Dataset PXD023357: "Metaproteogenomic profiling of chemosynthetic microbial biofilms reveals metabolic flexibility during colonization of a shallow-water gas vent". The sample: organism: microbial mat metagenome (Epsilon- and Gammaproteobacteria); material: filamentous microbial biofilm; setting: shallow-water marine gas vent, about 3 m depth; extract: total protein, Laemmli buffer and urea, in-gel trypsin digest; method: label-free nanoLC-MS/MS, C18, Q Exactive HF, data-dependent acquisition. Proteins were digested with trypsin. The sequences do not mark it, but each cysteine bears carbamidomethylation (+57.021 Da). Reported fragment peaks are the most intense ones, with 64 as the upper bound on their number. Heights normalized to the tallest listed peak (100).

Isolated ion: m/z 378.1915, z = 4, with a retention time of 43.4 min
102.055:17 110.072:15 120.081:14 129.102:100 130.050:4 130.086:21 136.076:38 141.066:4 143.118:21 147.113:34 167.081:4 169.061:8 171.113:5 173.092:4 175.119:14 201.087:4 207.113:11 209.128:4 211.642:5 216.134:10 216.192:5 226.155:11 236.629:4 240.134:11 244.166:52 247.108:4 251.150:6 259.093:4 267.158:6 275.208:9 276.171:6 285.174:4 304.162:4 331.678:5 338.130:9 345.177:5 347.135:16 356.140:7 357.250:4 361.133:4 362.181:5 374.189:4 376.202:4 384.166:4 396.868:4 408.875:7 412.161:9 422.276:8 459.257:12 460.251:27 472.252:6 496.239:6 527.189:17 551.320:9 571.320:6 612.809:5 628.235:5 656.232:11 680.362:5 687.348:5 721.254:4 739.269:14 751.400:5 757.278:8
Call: EGVSKEEAEEFKK - confident, 99%
Modified residues: none
Molecular formula: C65H104N16O25
Error: +0.7 ppm
Observed mass: 1508.737 Da
Order not fixed by the main ion series: E1-V3, S4-E7
Marked peaks: 129.102 -> y_1-H2O; 147.113 -> y_1; 130.086 -> y_1-NH3; 102.055 -> a_1; 120.081 -> imm F; 551.320 -> y_4; 275.208 -> y_2; 169.061 -> b_2-H2O; 422.276 -> y_3; 408.875 -> y_10^3+; 267.158 -> y_4-H2O^2+; 496.239 -> y_8-H2O^2+; 345.177 -> SKE internal; 751.400 -> y_6; 211.642 -> y_3^2+; 680.362 -> y_5; 612.809 -> y_10^2+; 331.678 -> y_5-H2O^2+; 376.202 -> y_6^2+